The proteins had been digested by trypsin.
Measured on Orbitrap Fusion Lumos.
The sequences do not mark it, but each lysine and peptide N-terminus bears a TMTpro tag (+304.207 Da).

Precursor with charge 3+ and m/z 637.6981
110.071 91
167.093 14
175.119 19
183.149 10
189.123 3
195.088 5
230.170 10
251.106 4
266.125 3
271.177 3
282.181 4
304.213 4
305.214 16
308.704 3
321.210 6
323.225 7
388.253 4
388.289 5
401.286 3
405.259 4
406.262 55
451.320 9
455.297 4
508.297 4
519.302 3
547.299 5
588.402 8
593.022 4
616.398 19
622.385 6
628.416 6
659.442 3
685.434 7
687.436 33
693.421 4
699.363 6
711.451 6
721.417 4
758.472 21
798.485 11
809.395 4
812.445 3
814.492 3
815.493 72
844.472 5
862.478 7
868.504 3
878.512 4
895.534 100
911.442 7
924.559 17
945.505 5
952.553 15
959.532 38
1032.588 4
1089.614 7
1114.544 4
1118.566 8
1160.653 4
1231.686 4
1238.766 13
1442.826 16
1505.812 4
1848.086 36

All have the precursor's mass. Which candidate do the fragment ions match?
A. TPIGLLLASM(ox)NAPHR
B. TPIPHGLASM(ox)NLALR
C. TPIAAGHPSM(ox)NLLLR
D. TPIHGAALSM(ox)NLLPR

TPIAAGHPSM(ox)NLLLR, option C. b and y ions with a match: 4 for A, 5 for B, 14 for C and 6 for D.

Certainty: high
Interpreted peaks:
175.119  y_1
401.286  y_3
628.416  y_5
862.478  y_7
959.532  y_8
1505.812  y_14
406.262  b_1
616.398  b_3
687.436  b_4
758.472  b_5
815.493  b_6
952.553  b_7
699.363  b_11^2
812.445  b_13^2
271.177  y_2-NH3
711.451  y_6-CH4SO
798.485  y_7-CH4SO
844.472  y_7-H2O
895.534  y_8-CH4SO
1032.588  y_9-CH4SO
1089.614  y_10-CH4SO
1160.653  y_11-CH4SO
1231.686  y_12-CH4SO
588.402  a_3
659.442  a_4
924.559  a_7
167.093  internal-GH-CO
195.088  internal-GH
266.125  internal-AGH
282.181  internal-PIA
547.299  internal-PIAAGH
110.071  H immonium
305.214  cleaved tag